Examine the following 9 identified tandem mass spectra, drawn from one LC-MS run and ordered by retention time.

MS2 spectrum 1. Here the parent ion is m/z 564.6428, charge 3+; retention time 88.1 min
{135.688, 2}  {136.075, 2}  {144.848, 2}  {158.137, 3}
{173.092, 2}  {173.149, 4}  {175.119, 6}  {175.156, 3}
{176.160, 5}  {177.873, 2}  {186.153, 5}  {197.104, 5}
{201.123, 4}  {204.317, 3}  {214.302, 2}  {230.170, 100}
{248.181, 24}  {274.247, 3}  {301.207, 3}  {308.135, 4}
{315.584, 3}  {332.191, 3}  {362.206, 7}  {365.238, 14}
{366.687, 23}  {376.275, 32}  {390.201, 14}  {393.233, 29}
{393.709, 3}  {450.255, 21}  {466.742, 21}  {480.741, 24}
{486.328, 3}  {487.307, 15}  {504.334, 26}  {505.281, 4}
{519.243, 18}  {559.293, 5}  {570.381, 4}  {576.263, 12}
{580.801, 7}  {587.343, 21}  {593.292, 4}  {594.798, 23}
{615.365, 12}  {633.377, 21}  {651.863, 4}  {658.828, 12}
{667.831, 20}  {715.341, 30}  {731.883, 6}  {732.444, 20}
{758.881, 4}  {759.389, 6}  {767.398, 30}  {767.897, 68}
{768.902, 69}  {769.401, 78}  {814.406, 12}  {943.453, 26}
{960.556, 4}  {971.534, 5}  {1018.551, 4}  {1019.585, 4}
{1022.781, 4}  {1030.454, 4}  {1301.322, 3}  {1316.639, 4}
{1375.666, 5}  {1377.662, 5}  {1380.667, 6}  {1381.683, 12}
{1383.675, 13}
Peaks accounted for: 376.275: y1 | 504.334: y2 | 633.377: y3 | 732.444: y4 | 960.556: y6 | 587.343: y8^2+ | 651.863: y9^2+ | 390.201: b1 | 519.243: b2 | 576.263: b3 | 366.687: b4^2+ | 480.741: b6^2+ | 594.798: b8^2+ | 1316.639: b9 | 658.828: b9^2+ | 487.307: y2-17 | 615.365: y3-18 | 715.341: b4-17 | 814.406: b5-17 | 943.453: b6-17 | 362.206: a1 | 230.170: intact tag
Call: (+229.16)-C(+57.02)EGRVEVEQK(+229.16) (very high, 99%)

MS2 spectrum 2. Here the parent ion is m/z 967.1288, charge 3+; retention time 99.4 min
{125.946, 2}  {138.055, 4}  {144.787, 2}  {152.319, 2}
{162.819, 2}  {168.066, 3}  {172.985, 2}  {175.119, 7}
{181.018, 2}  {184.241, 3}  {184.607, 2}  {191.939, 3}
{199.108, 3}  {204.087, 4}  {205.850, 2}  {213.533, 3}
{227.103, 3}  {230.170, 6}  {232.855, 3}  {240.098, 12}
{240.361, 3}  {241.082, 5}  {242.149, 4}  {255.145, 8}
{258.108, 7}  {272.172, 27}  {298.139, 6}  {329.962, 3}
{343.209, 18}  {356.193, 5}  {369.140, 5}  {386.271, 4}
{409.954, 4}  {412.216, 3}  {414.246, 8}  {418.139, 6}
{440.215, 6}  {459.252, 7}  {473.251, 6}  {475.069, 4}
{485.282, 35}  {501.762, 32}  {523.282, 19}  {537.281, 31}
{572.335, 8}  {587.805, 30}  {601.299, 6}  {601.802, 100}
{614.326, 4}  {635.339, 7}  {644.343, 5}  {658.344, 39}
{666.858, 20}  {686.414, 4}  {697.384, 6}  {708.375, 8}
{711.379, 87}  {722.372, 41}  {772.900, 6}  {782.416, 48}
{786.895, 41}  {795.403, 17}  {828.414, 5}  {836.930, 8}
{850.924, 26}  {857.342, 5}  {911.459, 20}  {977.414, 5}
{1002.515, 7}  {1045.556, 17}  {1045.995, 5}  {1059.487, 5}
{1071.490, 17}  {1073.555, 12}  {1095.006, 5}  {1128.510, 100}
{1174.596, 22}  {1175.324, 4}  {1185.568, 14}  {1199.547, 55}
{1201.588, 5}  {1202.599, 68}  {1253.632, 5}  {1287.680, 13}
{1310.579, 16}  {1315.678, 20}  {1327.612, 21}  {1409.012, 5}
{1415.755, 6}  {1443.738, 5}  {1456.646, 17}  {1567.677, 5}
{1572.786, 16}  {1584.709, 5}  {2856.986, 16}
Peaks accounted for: 175.119: y1 | 272.172: y2 | 343.209: y3 | 414.246: y4 | 485.282: y5 | 614.326: y6 | 711.379: y7 | 356.193: y7^2+ | 782.416: y8 | 911.459: y9 | 1071.490: y10 | 1128.510: y11 | 1199.547: y12 | 1327.612: y13 | 1456.646: y14 | 1584.709: y15 | 386.271: b1 | 572.335: b3 | 473.251: b8^2+ | 1002.515: b9 | 501.762: b9^2+ | 1073.555: b10 | 537.281: b10^2+ | 1202.599: b11 | 601.802: b11^2+ | 1315.678: b12 | 658.344: b12^2+ | 1443.738: b13 | 722.372: b13^2+ | 1572.786: b14 | 786.895: b14^2+ | 850.924: b15^2+ | 1059.487: b19^2+ | 1095.006: b20^2+ | 255.145: y2-17 | 1310.579: y13-17 | 1567.677: y15-17 | 697.384: b5-17 | 1185.568: b11-17 | 1045.556: a10 | 1174.596: a11 | 1287.680: a12 | 199.108: int PE-28 | 227.103: int PE | 240.098: int QE-18 | 242.149: int LQ | 258.108: int QE | 298.139: int EAP | 418.139: int AGC(+57.02)E | 440.215: int PEAAA | 230.170: intact tag
Call: (+229.16)-RGEAASGSGAELQEQAGC(+57.02)EAPEAAAPR (very high, 99%)

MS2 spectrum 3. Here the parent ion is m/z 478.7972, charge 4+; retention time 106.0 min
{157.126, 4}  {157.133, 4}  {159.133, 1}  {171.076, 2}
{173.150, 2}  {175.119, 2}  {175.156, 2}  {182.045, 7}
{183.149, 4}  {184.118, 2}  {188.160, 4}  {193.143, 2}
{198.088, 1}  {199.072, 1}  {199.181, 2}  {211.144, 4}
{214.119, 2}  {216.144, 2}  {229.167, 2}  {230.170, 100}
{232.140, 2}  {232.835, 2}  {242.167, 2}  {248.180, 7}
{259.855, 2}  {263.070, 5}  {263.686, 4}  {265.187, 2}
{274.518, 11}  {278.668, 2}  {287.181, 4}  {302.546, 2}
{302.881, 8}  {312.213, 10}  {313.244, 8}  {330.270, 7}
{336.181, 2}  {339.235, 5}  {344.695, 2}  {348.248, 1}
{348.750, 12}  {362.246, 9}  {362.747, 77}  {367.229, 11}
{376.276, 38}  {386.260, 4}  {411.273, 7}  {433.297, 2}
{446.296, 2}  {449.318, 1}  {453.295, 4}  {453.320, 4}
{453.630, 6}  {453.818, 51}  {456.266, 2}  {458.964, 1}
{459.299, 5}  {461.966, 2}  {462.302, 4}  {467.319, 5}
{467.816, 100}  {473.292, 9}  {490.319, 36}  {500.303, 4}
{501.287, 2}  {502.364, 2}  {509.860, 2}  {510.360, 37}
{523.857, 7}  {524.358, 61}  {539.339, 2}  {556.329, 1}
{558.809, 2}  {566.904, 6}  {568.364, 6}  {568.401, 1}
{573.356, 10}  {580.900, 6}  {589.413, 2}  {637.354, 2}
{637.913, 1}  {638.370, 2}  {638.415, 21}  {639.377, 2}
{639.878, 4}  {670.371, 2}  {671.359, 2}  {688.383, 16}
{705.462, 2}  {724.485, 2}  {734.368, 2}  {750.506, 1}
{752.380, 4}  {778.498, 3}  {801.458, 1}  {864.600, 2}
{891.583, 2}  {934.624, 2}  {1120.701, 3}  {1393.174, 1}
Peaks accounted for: 376.276: y1 | 490.319: y2 | 637.354: y3 | 752.380: y4 | 367.229: b1 | 184.118: b1^2+ | 724.485: b2 | 362.747: b2^2+ | 242.167: b2^3+ | 411.273: b3^2+ | 274.518: b3^3+ | 934.624: b4 | 467.816: b4^2+ | 312.213: b4^3+ | 524.358: b5^2+ | 580.900: b6^2+ | 638.415: b7^2+ | 473.292: y2-17 | 573.356: y3-64 | 688.383: y4-64 | 734.368: y4-18 | 459.299: b4-17^2+ | 339.235: a1 | 183.149: int PL-28 | 211.144: int PL | 263.070: int DM(+15.99) | 568.401: int K(+229.16)PL | 230.170: intact tag
Call: (+229.16)-HK(+229.16)PLLIDM(+15.99)NK(+229.16) (very high, 99%)

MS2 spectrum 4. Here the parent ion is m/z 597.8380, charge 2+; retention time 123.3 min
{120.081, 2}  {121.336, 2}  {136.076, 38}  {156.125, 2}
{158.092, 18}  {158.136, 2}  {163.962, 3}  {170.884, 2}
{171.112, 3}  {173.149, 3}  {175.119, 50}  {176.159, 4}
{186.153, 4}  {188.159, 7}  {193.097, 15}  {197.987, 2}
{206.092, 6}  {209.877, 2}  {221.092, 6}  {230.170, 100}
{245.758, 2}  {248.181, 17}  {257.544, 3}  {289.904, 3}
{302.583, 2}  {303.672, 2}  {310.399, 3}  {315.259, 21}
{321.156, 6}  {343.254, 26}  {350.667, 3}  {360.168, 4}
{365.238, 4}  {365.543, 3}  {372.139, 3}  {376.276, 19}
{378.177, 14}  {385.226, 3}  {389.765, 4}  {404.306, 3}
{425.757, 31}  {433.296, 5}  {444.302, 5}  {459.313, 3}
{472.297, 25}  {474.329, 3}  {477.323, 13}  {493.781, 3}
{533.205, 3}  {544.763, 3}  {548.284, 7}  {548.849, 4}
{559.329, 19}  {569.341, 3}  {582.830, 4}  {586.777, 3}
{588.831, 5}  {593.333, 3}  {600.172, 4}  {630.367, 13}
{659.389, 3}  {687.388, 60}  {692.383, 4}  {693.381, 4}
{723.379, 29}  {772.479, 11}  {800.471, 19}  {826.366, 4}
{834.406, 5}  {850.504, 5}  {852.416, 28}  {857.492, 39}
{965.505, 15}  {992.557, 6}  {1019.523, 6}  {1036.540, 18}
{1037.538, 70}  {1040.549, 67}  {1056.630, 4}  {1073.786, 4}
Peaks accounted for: 175.119: y1 | 723.379: y7 | 852.416: y8 | 343.254: b1 | 472.297: b2 | 559.329: b3 | 630.367: b4 | 687.388: b5 | 800.471: b6 | 857.492: b7 | 158.092: y1-17 | 321.156: y2-17 | 378.177: y3-17 | 548.284: y5-17 | 834.406: y8-18 | 315.259: a1 | 444.302: a2 | 659.389: a5 | 772.479: a6 | 588.831: p-18^2+ | 171.112: int GL | 193.097: int GY-28 | 221.092: int GY | 136.076: Imm-Y | 230.170: intact tag
Call: (+229.16)-LESAGLGYR (very high, 99%)

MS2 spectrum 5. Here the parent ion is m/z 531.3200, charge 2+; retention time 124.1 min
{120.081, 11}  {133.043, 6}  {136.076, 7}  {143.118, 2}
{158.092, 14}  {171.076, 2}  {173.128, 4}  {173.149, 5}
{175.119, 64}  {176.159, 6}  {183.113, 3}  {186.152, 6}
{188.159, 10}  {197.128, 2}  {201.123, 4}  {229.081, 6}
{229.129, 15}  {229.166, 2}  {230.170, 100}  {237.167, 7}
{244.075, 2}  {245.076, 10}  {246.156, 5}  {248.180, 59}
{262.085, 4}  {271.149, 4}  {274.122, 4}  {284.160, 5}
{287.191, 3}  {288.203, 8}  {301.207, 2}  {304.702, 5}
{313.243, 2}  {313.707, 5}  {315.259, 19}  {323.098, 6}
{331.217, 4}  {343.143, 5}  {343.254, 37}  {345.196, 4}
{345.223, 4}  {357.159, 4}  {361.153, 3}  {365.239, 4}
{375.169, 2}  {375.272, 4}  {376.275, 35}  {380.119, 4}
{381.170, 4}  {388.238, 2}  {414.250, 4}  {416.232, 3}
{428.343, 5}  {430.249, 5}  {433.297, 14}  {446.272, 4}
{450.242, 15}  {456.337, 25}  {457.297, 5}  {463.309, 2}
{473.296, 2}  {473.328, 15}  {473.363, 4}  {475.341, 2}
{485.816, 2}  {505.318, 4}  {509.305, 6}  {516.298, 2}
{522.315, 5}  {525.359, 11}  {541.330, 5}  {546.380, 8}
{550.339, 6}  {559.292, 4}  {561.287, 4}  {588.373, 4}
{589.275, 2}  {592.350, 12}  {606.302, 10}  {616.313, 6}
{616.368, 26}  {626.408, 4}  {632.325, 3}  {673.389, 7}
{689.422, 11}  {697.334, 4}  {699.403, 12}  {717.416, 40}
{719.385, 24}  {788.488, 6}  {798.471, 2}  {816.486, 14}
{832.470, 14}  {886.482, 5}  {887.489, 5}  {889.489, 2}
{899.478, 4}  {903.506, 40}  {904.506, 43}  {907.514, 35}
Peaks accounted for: 175.119: y1 | 246.156: y2 | 345.223: y3 | 446.272: y4 | 606.302: y5 | 719.385: y6 | 343.254: b1 | 456.337: b2 | 616.368: b3 | 717.416: b4 | 816.486: b5 | 158.092: y1-17 | 229.129: y2-17 | 589.275: y5-17 | 699.403: b4-18 | 798.471: b5-18 | 315.259: a1 | 428.343: a2 | 588.373: a3 | 689.422: a4 | 788.488: a5 | 522.315: p-18^2+ | 343.143: int C(+57.02)TV-18 | 357.159: int LC(+57.02)T-18 | 361.153: int C(+57.02)TV | 375.169: int LC(+57.02)T | 133.043: Imm-C(cam) | 230.170: intact tag
Call: (+229.16)-LLC(+57.02)TVAR (very high, 99%)

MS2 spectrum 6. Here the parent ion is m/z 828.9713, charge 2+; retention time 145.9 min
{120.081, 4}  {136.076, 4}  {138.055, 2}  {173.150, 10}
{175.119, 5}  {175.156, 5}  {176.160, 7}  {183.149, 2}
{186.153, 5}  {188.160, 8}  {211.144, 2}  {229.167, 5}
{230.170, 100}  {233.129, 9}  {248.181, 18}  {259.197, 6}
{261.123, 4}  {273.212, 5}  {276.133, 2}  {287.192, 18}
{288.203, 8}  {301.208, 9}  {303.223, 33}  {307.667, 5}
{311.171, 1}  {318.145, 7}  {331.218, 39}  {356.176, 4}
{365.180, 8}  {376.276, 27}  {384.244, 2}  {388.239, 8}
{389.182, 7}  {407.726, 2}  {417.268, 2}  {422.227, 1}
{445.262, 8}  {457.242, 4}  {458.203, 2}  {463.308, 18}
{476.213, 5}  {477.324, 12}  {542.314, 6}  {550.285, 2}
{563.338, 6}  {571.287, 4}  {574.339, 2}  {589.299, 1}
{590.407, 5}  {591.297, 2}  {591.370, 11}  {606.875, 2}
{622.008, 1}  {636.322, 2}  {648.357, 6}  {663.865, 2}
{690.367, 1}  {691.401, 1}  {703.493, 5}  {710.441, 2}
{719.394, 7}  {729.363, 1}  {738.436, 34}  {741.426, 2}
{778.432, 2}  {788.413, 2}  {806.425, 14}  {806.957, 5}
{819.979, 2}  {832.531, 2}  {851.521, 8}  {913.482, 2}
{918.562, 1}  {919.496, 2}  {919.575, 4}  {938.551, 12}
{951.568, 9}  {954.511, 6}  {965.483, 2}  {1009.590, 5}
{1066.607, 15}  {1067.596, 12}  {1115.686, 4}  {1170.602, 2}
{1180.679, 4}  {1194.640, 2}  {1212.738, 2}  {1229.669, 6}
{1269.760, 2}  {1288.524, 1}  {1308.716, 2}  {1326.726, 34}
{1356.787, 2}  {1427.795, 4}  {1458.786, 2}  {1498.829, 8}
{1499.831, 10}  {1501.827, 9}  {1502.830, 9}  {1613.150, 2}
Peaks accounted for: 376.276: y1 | 463.308: y2 | 591.370: y3 | 738.436: y4 | 851.521: y5 | 938.551: y6 | 1009.590: y7 | 1066.607: y8 | 1229.669: y9 | 1326.726: y10 | 663.865: y10^2+ | 331.218: b1 | 648.357: b4 | 719.394: b5 | 806.425: b6 | 1194.640: b9 | 574.339: y3-17 | 1308.716: y10-18 | 788.413: b6-18 | 303.223: a1 | 563.338: a3 | 691.401: a5 | 778.432: a6 | 318.145: int PYG | 389.182: int PYGA | 476.213: int PYGAS | 589.299: int PYGASI | 120.081: Imm-F | 136.076: Imm-Y | 230.170: intact tag
Call: (+229.16)-TPYGASIFQSK(+229.16) (very high, 99%)

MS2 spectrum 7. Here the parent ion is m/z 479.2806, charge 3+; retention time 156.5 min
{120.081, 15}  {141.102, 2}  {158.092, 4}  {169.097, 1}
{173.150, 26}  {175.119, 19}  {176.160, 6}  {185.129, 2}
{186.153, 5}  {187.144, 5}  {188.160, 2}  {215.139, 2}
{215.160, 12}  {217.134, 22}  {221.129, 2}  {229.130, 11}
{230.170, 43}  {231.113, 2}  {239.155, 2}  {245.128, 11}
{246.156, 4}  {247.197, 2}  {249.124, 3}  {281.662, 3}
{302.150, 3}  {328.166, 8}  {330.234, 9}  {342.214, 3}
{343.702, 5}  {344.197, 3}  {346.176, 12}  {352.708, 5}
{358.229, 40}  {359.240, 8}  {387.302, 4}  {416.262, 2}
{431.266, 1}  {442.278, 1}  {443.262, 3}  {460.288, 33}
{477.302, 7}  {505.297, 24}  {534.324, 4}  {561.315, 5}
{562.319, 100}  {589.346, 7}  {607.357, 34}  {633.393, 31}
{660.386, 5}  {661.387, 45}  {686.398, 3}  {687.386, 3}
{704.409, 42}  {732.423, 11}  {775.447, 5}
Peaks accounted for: 175.119: y1 | 246.156: y2 | 359.240: y3 | 460.288: y4 | 607.357: y5 | 704.409: y6 | 352.708: y6^2+ | 775.447: y7 | 358.229: b1 | 505.297: b2 | 562.319: b3 | 661.387: b4 | 732.423: b5 | 158.092: y1-17 | 229.130: y2-17 | 342.214: y3-17 | 442.278: y4-18 | 443.262: y4-17 | 589.346: y5-18 | 686.398: y6-18 | 687.386: y6-17 | 343.702: y6-18^2+ | 344.197: y6-17^2+ | 330.234: a1 | 477.302: a2 | 534.324: a3 | 633.393: a4 | 141.102: int AP-28 | 169.097: int AP | 185.129: int IA | 187.144: int TI-28 | 215.139: int TI | 217.134: int PF-28 | 221.129: int FT-28 | 231.113: int FT-18 | 245.128: int PF | 249.124: int FT | 328.166: int PFT-18 | 346.176: int PFT | 120.081: Imm-F | 230.170: intact tag
Call: (+229.16)-QFGVAPFTIAR (very high, 99%)

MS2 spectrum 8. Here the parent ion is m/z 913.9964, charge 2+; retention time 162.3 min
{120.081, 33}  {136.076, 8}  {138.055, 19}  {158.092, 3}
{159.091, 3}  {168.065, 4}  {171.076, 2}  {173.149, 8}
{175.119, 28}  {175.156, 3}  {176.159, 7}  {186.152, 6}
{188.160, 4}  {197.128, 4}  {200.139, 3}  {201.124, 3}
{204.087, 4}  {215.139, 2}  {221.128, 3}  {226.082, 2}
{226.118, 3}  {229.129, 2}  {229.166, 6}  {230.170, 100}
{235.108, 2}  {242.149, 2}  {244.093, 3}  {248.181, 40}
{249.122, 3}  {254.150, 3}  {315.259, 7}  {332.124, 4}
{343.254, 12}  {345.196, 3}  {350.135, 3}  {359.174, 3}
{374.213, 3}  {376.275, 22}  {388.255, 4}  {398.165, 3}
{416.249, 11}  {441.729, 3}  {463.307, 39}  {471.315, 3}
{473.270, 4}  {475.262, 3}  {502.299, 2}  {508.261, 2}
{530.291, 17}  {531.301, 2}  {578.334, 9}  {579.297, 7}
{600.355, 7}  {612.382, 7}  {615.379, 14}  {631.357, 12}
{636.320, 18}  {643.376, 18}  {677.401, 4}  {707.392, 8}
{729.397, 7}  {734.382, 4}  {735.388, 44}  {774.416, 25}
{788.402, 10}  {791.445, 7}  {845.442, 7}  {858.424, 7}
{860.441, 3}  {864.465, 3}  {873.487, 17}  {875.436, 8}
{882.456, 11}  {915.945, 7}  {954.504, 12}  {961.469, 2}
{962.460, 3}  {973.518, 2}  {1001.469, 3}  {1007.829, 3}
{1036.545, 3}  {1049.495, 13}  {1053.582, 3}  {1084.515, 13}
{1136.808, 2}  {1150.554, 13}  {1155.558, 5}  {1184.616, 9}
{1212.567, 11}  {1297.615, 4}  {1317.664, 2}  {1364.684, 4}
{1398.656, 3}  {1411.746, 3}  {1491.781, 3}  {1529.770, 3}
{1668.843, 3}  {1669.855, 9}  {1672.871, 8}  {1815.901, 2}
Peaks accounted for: 376.275: y1 | 463.307: y2 | 578.334: y3 | 677.401: y4 | 791.445: y5 | 954.504: y6 | 1053.582: y7 | 1184.616: y8 | 1411.746: y11 | 416.249: b1 | 473.270: b2 | 530.291: b3 | 643.376: b4 | 774.416: b5 | 873.487: b6 | 1036.545: b7 | 1364.684: b10 | 388.255: a1 | 502.299: a3 | 615.379: a4 | 359.174: int GGIM | 136.076: Imm-Y | 159.091: Imm-W | 230.170: intact tag
Call: (+229.16)-WGGIMVYNVDSK(+229.16) (very high, 99%)

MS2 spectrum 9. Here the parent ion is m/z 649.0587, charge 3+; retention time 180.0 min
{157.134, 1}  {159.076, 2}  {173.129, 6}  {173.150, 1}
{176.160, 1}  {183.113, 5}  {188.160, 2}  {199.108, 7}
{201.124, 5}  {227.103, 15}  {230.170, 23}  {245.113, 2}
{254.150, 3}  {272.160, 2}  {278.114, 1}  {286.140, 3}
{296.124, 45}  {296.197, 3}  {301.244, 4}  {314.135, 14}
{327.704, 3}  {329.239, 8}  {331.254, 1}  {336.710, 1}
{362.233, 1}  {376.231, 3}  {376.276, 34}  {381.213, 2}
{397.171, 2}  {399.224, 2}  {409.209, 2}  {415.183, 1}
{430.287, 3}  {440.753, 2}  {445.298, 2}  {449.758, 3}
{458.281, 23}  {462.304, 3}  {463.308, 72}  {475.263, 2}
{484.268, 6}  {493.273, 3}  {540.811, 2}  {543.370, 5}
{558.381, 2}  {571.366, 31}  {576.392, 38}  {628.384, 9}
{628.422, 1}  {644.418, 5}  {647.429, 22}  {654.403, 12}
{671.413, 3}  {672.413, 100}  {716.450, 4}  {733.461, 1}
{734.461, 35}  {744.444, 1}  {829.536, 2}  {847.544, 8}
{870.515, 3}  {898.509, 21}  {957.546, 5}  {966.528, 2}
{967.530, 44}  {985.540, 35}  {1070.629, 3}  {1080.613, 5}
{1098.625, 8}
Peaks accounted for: 376.276: y1 | 463.308: y2 | 576.392: y3 | 647.429: y4 | 734.461: y5 | 847.544: y6 | 744.444: y12^2+ | 329.239: b1 | 458.281: b2 | 571.366: b3 | 672.413: b4 | 898.509: b6 | 985.540: b7 | 1098.625: b8 | 445.298: y2-18 | 558.381: y3-18 | 716.450: y5-18 | 829.536: y6-18 | 654.403: b4-18 | 967.530: b7-18 | 1080.613: b8-18 | 301.244: a1 | 430.287: a2 | 543.370: a3 | 644.418: a4 | 870.515: a6 | 957.546: a7 | 1070.629: a8 | 159.076: int SA | 173.129: int SI-28 | 183.113: int SI-18 | 199.108: int TP | 201.124: int SI | 227.103: int PE | 254.150: int LSA-18 | 272.160: int LSA | 296.124: int PES-18 | 314.135: int PES | 415.183: int TPES | 230.170: intact tag
Call: (+229.16)-VEITPESILSALSK(+229.16) (very high, 99%)

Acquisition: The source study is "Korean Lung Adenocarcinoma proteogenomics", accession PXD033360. The sample material stems from Homo sapiens. Experimental condition: material: lung tissue; clinical group: never-smoker lung adenocarcinoma without EGFR or ALK alteration; extract: tryptic peptides, high-pH reversed-phase fraction, global proteome; fraction: 20. Digestion protease: trypsin. Instrument used: Q Exactive. Fragmentation used: HCD.